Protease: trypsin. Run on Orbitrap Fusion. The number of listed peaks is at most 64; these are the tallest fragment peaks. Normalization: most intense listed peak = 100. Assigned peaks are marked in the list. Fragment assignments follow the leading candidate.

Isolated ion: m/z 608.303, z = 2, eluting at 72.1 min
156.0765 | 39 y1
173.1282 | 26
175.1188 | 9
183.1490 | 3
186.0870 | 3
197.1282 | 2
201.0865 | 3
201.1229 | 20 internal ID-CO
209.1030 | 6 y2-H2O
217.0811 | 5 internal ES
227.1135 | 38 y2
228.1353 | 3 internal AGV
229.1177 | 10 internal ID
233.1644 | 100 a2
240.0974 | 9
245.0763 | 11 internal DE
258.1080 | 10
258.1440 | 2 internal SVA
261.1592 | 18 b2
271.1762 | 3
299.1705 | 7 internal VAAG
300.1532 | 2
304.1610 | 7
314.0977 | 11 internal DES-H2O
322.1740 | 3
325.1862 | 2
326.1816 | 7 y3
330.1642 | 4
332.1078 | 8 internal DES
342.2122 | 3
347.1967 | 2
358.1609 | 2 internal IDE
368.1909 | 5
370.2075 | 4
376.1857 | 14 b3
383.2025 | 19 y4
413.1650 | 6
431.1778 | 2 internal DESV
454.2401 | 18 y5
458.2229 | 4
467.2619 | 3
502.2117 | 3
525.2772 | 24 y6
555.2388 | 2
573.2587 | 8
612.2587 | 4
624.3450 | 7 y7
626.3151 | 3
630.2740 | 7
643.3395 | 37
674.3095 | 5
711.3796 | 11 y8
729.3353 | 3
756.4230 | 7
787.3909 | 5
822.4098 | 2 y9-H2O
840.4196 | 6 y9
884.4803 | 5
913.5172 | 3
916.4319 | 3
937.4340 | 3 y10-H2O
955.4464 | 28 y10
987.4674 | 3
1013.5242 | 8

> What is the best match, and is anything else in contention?
FIDESVAAGVAH
How sure: confident